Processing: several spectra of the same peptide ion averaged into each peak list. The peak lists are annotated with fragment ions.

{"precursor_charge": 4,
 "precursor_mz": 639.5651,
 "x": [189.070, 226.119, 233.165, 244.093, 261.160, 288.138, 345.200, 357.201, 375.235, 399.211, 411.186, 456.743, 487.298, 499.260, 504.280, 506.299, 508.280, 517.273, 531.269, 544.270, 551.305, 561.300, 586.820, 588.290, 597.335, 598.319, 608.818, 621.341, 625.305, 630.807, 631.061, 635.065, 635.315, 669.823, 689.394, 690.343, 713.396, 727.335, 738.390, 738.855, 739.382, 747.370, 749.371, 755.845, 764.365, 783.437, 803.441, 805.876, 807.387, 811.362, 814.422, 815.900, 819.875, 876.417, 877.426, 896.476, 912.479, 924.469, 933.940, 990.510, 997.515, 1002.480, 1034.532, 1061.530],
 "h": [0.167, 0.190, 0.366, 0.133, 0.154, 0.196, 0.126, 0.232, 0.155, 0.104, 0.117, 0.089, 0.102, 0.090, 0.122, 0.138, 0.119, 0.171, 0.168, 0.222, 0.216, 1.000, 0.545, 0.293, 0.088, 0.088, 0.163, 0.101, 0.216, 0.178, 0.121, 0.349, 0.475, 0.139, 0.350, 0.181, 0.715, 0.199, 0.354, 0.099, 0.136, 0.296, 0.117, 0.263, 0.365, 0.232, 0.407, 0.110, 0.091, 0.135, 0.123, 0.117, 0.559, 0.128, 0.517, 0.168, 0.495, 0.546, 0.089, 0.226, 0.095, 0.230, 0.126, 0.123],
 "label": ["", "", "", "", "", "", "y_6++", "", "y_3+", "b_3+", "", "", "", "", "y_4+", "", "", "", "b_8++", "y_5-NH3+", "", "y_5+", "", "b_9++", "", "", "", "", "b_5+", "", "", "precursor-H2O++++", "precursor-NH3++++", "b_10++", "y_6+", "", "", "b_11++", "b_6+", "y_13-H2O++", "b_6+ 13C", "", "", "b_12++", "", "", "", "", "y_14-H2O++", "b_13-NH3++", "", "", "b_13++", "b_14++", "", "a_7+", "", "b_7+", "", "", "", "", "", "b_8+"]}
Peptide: NQRPELWHNYN(deam)GQIN(deam)KGESIR
Est. probability: 80%
Alternatives: NQRPELWHN(deam)YNGQIN(deam)KGESIR (10%); NQRPELWHN(deam)YN(deam)GQINKGESIR (5%)
The peaks do not settle the modification site.
Source protein: Sulfate adenylyltransferase subunit 2 (cysD, P21156)

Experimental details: The sample was obtained from Escherichia coli. Peptides were fragmented with HCD.